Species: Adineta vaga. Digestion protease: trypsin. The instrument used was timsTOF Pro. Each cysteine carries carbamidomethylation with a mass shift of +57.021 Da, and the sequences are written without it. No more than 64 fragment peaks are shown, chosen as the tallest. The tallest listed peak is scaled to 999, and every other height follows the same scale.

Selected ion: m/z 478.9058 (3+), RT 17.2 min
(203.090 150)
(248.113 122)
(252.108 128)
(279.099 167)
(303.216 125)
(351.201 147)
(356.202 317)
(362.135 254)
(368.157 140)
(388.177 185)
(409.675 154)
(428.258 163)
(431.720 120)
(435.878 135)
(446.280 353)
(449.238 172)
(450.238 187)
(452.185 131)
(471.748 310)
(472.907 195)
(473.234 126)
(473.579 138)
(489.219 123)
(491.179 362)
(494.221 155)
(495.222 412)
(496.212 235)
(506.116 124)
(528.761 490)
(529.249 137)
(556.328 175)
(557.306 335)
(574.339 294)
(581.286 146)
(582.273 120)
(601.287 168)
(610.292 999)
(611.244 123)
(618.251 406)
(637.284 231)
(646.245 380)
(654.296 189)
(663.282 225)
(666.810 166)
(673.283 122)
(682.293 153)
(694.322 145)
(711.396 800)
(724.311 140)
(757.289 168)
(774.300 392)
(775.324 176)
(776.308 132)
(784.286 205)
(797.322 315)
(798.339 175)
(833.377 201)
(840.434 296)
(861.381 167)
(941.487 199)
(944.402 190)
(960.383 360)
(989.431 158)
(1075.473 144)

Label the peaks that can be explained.
446.28 -> y3; 574.34 -> y4; 711.40 -> y5; 356.20 -> y5++; 840.43 -> y6; 941.49 -> y7; 528.76 -> y8++; 610.29 -> y9++; 494.22 -> b4; 724.31 -> b6; 861.38 -> b7; 989.43 -> b8; 495.22 -> b8++; 556.33 -> y4-H2O; 557.31 -> y4-NH3; 601.29 -> y9-H2O++; 351.20 -> a3; 833.38 -> a7; 472.91 -> prec-H2O+++; 473.23 -> prec-NH3+++; 368.16 -> TEH internal; 496.21 -> TEHQ internal

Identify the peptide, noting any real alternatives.
  SKYDTEHQWIK - firm, 99%

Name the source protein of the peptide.
Ig-like domain-containing protein (EDS130_LOCUS40038, A0A815Q749, Adineta ricciae), residues 1464 to 1474 (shared; other genes: 2).

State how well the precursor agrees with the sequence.
Compared with the calculated m/z (478.9053), the error amounts to +1.1 ppm.